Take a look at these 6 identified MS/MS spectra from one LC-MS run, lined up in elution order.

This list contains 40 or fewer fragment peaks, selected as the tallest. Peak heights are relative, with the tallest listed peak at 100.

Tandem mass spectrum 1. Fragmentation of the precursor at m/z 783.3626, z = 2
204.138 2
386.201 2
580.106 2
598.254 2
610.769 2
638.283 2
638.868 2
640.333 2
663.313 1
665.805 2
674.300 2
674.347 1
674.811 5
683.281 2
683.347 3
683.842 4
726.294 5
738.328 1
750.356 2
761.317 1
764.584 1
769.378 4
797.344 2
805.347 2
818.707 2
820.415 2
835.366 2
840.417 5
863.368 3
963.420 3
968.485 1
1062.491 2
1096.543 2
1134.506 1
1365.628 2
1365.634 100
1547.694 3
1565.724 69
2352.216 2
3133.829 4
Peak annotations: y5 640.333 | y6 769.378 | y7 840.417 | y8 968.485 | y9 1096.543 | y12 1365.634 | b6 598.254 | b7 726.294 | b8 797.344 | y3-H2O 386.201 | y12-NH3++ 674.811
Call: AEPGDQQAEHVQEK
Conf.: good

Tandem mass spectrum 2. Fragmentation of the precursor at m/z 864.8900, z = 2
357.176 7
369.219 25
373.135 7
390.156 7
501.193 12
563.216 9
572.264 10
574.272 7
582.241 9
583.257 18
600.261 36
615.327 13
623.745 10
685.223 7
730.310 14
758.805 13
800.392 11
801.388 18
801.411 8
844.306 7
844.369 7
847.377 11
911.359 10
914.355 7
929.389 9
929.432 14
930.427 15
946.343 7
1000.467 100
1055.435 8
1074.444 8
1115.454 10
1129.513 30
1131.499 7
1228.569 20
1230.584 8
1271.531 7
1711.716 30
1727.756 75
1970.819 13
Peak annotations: y3 369.219 | y8 800.392 | y9 929.432 | y10 1000.467 | y11 1129.513 | y12 1228.569 | b3 373.135 | b4 501.193 | b5 600.261 | b8 929.389 | b10 1115.454 | b5-H2O 582.241 | b8-H2O 911.359 | a5 572.264 | int. EQV 357.176 | y9 isotope 930.427
Call: DQEQVEAEGESSAPPR
Conf.: firm

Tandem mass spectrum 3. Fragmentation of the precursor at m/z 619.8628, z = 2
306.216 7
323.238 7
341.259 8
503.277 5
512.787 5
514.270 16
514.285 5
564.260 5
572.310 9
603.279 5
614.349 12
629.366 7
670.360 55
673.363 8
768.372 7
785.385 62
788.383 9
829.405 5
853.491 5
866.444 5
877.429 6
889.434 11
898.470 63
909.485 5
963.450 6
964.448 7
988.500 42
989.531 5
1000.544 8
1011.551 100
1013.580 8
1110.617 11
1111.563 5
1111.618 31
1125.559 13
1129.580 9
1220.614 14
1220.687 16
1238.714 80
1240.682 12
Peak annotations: y7 785.385 | y8 898.470 | y10 1110.617 | b3 341.259 | y7-NH3 768.372 | parent 1238.714
Call: KIVLLM(ox)AYSGK
Conf.: good

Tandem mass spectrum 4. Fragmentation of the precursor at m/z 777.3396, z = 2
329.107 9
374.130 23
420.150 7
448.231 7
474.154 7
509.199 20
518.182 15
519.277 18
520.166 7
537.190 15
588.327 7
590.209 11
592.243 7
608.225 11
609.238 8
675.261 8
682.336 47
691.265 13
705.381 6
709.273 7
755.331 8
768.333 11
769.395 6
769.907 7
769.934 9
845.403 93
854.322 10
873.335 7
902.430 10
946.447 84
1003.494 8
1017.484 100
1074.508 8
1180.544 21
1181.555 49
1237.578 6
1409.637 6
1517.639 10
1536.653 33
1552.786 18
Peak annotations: y4 448.231 | y5 519.277 | y6 682.336 | y7 845.403 | y8 946.447 | b5 608.225 | b6 709.273 | b5-H2O 590.209 | b6-H2O 691.265 | b7-H2O 854.322 | parent-H2O++ 768.333
Call: SNNYETYYADSVK
Conf.: good

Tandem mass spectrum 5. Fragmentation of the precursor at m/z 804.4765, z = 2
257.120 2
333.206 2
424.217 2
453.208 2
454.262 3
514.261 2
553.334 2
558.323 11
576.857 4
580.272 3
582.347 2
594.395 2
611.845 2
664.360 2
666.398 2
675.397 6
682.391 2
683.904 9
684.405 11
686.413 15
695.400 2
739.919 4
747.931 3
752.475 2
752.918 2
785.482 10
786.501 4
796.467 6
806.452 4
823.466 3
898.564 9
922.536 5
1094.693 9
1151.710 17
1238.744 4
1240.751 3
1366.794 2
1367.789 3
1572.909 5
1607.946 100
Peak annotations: y7 823.466 | y10 1151.710 | b5 558.323 | b6 686.413 | b7 785.482 | b8 922.536 | y7-NH3 806.452 | parent 1607.946
Call: SKLQTKVHVIEGLR
Conf.: good

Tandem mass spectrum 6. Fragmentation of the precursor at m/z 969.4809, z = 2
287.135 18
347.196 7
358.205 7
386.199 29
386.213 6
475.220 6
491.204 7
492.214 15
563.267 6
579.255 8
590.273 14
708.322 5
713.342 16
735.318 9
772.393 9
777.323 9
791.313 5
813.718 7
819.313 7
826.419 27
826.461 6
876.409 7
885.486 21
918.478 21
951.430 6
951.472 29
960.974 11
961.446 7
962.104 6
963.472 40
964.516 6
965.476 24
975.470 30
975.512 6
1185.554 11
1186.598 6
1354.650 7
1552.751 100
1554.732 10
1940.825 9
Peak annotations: y3 347.196 | y8 963.472 | y11 1354.650 | y13 1552.751 | y14++ 826.419 | b3 287.135 | b4 386.199 | b7 713.342 | b8 876.409 | b9 975.470 | parent-NH3++ 960.974
Call: TGQVPTEYVPEVYQEAK
Conf.: good

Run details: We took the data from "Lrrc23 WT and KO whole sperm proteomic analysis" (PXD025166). The biological material was derived from Mus musculus. Sperm lysed in 6 M urea, methanol-chloroform precipitation, Rapigest, DTT reduction, iodoacetamide alkylation, in-solution trypsin digestion, C18 tip cleanup; nanoLC C18 18-min gradient on timsTOF Pro, positive mode. Sample details: material: sperm; genotype: Lrrc23 knockout; extract: urea lysate, trypsin digest. Digestion of the proteins employed trypsin. The data come from timsTOF Pro.